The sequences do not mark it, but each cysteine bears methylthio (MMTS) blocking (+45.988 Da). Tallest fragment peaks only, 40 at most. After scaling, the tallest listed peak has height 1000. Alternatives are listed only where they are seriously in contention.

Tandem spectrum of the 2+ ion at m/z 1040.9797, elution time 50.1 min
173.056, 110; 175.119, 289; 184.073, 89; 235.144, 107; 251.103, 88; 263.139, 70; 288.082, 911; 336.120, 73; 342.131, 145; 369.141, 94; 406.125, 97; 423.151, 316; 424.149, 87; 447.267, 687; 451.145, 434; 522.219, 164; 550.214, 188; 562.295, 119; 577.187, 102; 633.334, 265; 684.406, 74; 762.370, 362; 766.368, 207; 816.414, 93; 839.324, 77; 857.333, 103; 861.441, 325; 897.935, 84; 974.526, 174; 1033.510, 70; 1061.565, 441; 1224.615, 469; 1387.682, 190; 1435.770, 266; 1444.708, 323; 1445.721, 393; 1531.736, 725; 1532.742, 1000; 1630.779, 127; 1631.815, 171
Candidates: {"DGDYVSGYYSLVEADGSKR": "99%"}
Mass error: +3.0 ppm | Matched intensity: 85% | Bonds covered: 15 of 18 | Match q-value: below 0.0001 | Source protein: Cuticle protein 7-like (LOC103507855, A0A1S3CYX2) | Protein positions: 70-88 | Species: Diaphorina citri | Precursor neutral mass: 2079.945 Da | Residues whose order the peaks leave open: D1-G2, G16-K18
Interpreted peaks: 175.119 y1 | 447.267 y4 | 562.295 y5 | 633.334 y6 | 762.370 y7 | 861.441 y8 | 974.526 y9 | 1061.565 y10 | 1224.615 y11 | 1387.682 y12 | 1444.708 y13 | 1531.736 y14 | 766.368 y14++ | 173.056 b2 | 288.082 b3 | 451.145 b4 | 550.214 b5 | 857.333 b8 | 839.324 b8-H2O | 423.151 a4 | 522.219 a5 | 235.144 YV-CO internal | 251.103 YS internal | 263.139 YV internal | 336.120 GDY internal | 1445.721 y13 isotope | 1532.742 y14 isotope

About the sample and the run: Sample species: Diaphorina citri. Protease used: trypsin. Note that the instrument was Q Exactive.